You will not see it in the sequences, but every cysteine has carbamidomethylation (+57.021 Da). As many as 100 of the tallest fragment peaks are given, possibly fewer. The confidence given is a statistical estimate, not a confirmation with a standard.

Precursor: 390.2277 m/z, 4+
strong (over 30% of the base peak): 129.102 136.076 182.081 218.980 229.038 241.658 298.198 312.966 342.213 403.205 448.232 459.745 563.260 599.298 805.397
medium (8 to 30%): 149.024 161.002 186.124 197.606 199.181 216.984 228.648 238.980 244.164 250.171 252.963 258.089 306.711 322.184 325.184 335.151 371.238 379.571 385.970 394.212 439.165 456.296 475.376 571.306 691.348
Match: KGKNVLINKDIRC - 0.99
Mods: only the fixed ones | Calculated monoisotopic mass: 1556.8821 Da | Bonds covered: 7 of 12 | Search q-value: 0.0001 | Measured neutral mass: 1556.882 Da | Order not shown by the fragments: K1-G2, K3-L6, R12-C13
Ion assignments: 186.12: b2, 335.15: y2, 342.21: internal-KNV, 385.97: p-NH3++++, 403.21: y6++, 448.23: y3, 459.75: y7++, 563.26: y4, 691.35: y5, 805.40: y6

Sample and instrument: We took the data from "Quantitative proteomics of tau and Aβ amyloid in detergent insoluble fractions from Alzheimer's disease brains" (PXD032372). Organism: Homo sapiens. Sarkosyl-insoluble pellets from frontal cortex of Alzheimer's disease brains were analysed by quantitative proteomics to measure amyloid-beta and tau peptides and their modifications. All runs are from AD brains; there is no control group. The sample: material: frontal cortex; clinical group: Alzheimer's disease. Proteins were cut into peptides with Lys-N. Instrument = Orbitrap Eclipse; fragmentation = HCD.